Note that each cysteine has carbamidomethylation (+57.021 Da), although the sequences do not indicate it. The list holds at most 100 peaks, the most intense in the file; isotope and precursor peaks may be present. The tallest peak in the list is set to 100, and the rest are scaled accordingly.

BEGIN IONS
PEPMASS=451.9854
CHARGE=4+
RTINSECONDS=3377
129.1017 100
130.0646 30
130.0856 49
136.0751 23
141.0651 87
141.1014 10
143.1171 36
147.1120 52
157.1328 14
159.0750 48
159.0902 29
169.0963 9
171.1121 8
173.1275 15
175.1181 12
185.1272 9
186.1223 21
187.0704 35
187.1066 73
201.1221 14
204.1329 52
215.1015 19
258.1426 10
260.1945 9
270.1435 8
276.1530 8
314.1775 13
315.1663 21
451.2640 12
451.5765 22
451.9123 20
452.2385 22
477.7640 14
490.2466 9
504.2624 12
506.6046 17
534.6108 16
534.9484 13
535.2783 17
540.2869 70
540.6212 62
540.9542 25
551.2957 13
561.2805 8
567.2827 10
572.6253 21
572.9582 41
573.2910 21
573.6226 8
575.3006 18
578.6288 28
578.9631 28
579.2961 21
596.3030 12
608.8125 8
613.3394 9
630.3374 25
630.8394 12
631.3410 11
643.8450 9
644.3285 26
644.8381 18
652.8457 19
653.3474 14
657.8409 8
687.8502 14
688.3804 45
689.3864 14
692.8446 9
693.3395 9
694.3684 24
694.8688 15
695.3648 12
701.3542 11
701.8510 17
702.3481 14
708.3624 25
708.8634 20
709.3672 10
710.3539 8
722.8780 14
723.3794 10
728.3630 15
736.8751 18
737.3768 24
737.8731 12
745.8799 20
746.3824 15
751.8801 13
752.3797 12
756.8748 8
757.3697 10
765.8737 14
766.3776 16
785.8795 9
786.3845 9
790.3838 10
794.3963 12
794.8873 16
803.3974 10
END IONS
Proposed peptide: ADTGRLANANRFWQGK - confident
Molecular formula: C78H121N27O23
Calculated monoisotopic mass: 1803.9129 Da
Error: -0.2 ppm
Share of listed intensity explained: 42%
Bond coverage: 9 of 15
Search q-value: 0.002
Measured neutral mass: 1803.912 Da
Peaks accounted for: 129.1017: y1-H2O, 187.1066: y2-NH3, 540.2869: y14(3+), 540.6212: y14(3+) 13C, 147.1120: y1, 204.1329: y2, 130.0856: y1-NH3, 159.0750: a2, 187.0704: b2, 159.0902: imm W, 578.6288: y15(3+), 578.9631: y15(3+) 13C, 644.3285: b12(2+), 540.9542: y14(3+) 13C2, 737.3768: b13(2+), 315.1663: y3-NH3, 579.2961: y15(3+) 13C2, 186.1223: y2-H2O, 652.8457: y11(2+), 506.6046: y13(3+), 728.3630: b13-H2O(2+), 653.3474: y11(2+) 13C, 596.3030: y10(2+), 737.8731: b13(2+) 13C

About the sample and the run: Proteins were proteolysed with trypsin. Instrument used: Q Exactive Plus. Fragmentation used: HCD.